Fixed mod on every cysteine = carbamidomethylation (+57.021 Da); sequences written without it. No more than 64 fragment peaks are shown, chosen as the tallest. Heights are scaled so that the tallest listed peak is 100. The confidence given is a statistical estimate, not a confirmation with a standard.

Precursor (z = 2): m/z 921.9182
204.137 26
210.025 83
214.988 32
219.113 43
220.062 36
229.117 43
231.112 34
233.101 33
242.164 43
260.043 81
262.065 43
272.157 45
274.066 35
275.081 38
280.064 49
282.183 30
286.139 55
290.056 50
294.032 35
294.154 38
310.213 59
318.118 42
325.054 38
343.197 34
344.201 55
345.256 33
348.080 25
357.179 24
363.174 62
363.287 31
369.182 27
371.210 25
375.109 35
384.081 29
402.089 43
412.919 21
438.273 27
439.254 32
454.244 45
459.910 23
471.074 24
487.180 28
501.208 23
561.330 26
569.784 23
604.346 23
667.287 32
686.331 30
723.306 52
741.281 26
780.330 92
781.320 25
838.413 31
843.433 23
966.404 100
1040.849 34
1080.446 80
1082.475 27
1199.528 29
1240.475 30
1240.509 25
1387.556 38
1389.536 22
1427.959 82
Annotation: b3-H2O = 310.21, int(TLQ) = 343.20, y3 = 363.17, b4-H2O = 438.27, b4-NH3 = 439.25, y7 = 723.31, y8 = 780.33, y9 = 966.40, y10 = 1080.45, y11 = 1240.48, y12 = 1387.56
Proposed peptide: ITLQFCNWGGSSEGMR 0.90
Calculated monoisotopic mass: 1841.8189 Da | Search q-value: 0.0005 | Source protein: Large ribosomal subunit protein mL43 (MRPL51, Q06090) | Position in protein: 26-41 | Observed mass: 1841.822 Da

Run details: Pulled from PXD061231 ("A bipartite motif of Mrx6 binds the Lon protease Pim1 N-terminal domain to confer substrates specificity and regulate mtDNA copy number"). Species sampled: Saccharomyces cerevisiae. Peptides were generated by digestion with trypsin. These spectra were measured on impact II. The peak lists were processed by MaxQuant, which moves fragments of known charge to their 1+ m/z.